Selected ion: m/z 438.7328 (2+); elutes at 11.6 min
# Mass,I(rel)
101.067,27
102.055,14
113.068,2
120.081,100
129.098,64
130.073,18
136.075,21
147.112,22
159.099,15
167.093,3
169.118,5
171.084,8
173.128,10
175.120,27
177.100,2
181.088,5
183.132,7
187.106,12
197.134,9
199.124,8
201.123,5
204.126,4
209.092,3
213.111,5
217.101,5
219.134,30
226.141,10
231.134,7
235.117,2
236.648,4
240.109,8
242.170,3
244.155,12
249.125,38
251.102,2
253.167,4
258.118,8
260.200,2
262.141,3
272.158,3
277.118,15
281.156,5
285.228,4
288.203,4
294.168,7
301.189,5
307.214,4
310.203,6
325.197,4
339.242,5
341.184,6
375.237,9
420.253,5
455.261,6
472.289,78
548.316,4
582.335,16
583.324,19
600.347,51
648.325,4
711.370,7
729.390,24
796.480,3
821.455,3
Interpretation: FEQPSLR
Probability correct: 0.99
Chemical formula: C39H61N11O12
Error: +1.1 ppm
Share of listed intensity explained: 51%
Neutral mass: 875.451 Da
Order taken from the database: none
Fragment annotation: immonium E = 102.055 | immonium F = 120.081 | internal SL-CO = 173.128 | y1+ = 175.120 | internal SL = 201.123 | y4++ = 236.648 | a2+ = 249.125 | b2+ = 277.118 | y2+ = 288.203 | y3+ = 375.237 | y4-NH3+ = 455.261 | y4+ = 472.289 | y5-H2O+ = 582.335 | y5-NH3+ = 583.324 | y5+ = 600.347 | y6+ = 729.390

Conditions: Enzymatic digestion was performed using trypsin.